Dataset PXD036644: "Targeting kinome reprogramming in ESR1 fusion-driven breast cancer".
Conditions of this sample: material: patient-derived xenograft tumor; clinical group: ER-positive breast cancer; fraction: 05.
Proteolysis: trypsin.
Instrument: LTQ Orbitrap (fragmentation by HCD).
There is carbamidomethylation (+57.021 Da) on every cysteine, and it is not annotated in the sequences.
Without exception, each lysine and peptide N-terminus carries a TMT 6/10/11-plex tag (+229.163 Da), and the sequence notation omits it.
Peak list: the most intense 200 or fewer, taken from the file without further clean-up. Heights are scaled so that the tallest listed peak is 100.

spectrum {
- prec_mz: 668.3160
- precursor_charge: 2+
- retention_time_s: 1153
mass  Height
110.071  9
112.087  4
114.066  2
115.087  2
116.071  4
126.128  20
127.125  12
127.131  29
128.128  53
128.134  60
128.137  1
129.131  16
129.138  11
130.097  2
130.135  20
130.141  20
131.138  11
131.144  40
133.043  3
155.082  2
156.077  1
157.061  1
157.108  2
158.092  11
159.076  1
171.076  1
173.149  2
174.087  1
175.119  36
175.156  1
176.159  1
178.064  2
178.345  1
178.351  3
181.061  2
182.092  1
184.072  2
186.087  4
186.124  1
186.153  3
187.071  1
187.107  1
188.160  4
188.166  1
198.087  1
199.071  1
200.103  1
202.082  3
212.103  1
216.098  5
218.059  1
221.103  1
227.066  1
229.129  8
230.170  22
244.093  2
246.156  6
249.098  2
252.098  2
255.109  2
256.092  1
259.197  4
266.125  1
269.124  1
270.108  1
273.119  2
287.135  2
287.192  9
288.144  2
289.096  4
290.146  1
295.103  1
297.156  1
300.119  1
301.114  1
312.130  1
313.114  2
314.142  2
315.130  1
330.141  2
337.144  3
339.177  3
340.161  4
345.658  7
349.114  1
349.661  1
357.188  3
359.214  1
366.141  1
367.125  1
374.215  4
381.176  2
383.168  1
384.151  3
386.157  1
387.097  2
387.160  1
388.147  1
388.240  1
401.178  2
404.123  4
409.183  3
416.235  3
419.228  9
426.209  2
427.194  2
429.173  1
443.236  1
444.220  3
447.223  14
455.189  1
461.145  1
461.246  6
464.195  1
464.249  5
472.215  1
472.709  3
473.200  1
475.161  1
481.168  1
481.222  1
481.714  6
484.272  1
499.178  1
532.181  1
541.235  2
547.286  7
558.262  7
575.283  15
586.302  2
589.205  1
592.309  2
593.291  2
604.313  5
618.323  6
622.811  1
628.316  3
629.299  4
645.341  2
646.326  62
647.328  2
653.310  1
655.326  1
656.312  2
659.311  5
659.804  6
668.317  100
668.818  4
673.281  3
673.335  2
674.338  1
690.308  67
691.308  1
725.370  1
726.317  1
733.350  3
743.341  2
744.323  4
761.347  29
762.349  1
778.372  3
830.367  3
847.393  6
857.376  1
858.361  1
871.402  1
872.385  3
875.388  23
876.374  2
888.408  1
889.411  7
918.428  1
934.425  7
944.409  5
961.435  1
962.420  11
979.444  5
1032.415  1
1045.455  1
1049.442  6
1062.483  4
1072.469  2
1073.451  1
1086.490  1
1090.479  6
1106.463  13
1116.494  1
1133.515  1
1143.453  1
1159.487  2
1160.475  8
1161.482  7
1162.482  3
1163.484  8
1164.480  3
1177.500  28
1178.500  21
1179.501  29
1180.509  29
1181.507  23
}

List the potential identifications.
1. GCQDANSQAR | 99%

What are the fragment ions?
668.317 precursor²⁺, 690.308 b4, 646.326 y6, 128.134 reporter, 128.128 reporter, 131.144 reporter, 175.119 y1, 127.131 reporter, 761.347 b5, 875.388 b6, 230.170 cleaved tag, 130.141 reporter, 126.128 reporter, 130.135 reporter, 129.131 reporter, 575.283 b3, 447.223 b2, 127.125 reporter, 962.420 b7, 158.092 y1-NH3, 129.138 reporter, 131.138 reporter, 287.192 b1, 419.228 a2, 229.129 y2-NH3, 889.411 y8, 547.286 a3, 934.425 a7, 461.246 y4, 1090.479 b8, 1049.442 y9, 246.156 y2, 847.393 a6, 659.804 precursor-NH3²⁺, 944.409 b7-H2O, 216.098 internal SQ, 659.311 precursor-H2O²⁺, 404.123 internal CQD, 112.087 R-NH3 immonium, 374.215 y3, 1062.483 a8, 259.197 a1, 668.818 precursor²⁺ 13C, 744.323 b5-NH3, 289.096 internal CQ, 186.087 internal AN, 629.299 y6-NH3, 202.082 internal NS, 733.350 a5, 673.281 b4-NH3, 872.385 y8-NH3, 357.188 y3-NH3, 444.220 y4-NH3, 133.043 C(cam) immonium, 628.316 y6-H2O, 273.119 internal ANS, 1072.469 b8-H2O, 287.135 internal SQA, 244.093 internal QD, 381.176 y7²⁺, 401.178 internal ANSQ, 647.328 y6 13C, 255.109 internal ANS-H2O, 184.072 internal NS-H2O, 743.341 b5-H2O, 330.141 internal NSQ, 157.108 y1-H2O, 858.361 b6-NH3, 187.071 internal DA, 1073.451 b8-NH3, 475.161 internal CQDA, 198.087 internal SQ-H2O, 443.236 y4-H2O, 200.103 internal QA, 312.130 internal NSQ-H2O, 691.308 b4 13C, 159.076 internal DA-CO, 871.402 y8-H2O, 857.376 b6-H2O, 388.147 internal DANS, 315.130 internal QDA, 301.114 internal DAN, 128.137 reporter, 174.087 internal NS-CO, 429.173 internal QDAN, 269.124 internal SQA-H2O, 1032.415 y9-NH3, 762.349 b5 13C

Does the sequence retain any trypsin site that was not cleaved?
It has none.